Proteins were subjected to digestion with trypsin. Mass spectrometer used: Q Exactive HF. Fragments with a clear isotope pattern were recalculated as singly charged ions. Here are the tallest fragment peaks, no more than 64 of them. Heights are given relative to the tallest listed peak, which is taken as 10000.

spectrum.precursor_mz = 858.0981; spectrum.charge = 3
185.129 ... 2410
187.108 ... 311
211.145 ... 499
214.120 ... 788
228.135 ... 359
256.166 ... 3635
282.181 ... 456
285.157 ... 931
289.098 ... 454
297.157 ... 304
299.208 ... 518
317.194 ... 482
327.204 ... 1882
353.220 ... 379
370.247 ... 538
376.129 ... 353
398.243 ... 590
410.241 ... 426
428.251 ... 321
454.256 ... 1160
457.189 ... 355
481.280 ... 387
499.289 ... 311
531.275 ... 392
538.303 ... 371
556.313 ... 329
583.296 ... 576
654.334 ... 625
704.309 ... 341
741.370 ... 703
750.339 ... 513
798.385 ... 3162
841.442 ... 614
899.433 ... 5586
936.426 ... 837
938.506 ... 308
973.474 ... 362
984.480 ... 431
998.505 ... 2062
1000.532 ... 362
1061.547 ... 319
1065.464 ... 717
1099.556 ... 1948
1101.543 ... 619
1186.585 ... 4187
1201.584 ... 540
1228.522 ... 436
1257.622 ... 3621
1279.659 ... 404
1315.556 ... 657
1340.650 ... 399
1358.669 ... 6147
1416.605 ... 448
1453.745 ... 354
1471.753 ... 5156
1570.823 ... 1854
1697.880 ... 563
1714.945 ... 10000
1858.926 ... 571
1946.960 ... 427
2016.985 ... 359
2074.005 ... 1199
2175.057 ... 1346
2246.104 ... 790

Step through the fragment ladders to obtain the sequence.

Taking the precursor at m/z 858.0981 with its charge of 3+, we get a neutral mass of 2571.272 Da.

y ions in order from the C-terminus, measured from water plus a proton (19.018):
y 317.194: +298.176 = an unassigned stretch
y 454.256: +137.062 = H
y 583.296: +129.040 = E
y 654.334: +71.038 = A
y 741.370: +87.036 = S
y 798.385: +57.015 = G
y 899.433: +101.048 = T
y 998.505: +99.072 = V
y 1099.556: +101.051 = T
y 1186.585: +87.029 = S
y 1257.622: +71.037 = A
y 1358.669: +101.047 = T
y 1471.753: +113.084 = L/I
y 1570.823: +99.070 = V
y 1858.926: +288.103 = perhaps C(+57.02) + Q (order unknown)
y 2016.985: +158.059 = perhaps A + S, or G + T (order unknown)
y 2074.005: +57.020 = G
y 2175.057: +101.052 = T
y 2246.104: +71.047 = A
Step from the last y ion to MH+: 326.18 = an unassigned stretch

b-ion ladder, read starting at the N-terminus, from a single proton (1.007):
b2 185.129: +184.122 = perhaps A + L/I (order unknown)
b3 256.166: +71.037 = A
b4 327.204: +71.038 = A
b5 398.243: +71.039 = A
b6 499.289: +101.046 = T
b7 556.313: +57.024 = G
b 1101.543: +545.230 = an unassigned stretch

That gives <184.122>AAATG<158.059><288.103>VLTASTVTGSAEH<298.176>; these steps do not settle the rest. Each L may be isoleucine.

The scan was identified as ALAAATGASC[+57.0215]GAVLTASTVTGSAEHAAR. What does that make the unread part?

AL accounts for the 184.122 gap (calc. 184.121).
AS accounts for the 158.059 gap (calc. 158.069).
C[+57.0215]GA accounts for the 288.103 gap (calc. 288.089).
AAR accounts for the 298.176 gap (calc. 298.175).
The peptide's calculated mass is 2571.271 Da.

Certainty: firm
Assigned peaks: 317.19 -> y3, 454.26 -> y4, 583.30 -> y5, 654.33 -> y6, 741.37 -> y7, 798.39 -> y8, 899.43 -> y9, 998.51 -> y10, 1099.56 -> y11, 1186.59 -> y12, 1257.62 -> y13, 1358.67 -> y14, 1471.75 -> y15, 1570.82 -> y16, 1858.93 -> y19, 973.47 -> y20(2+), 2016.99 -> y21, 2074.01 -> y22, 2175.06 -> y23, 2246.10 -> y24, 185.13 -> b2, 256.17 -> b3, 327.20 -> b4, 398.24 -> b5, 499.29 -> b6, 556.31 -> b7, 1101.54 -> b13, 1340.65 -> y14-18, 1453.75 -> y15-18, 481.28 -> b6-18, 538.30 -> b7-18, 299.21 -> a4, 370.25 -> a5, 214.12 -> AAA internal, 228.14 -> GAV internal, 289.10 -> C[+57.0215]GA internal, 376.13 -> GASC[+57.0215] internal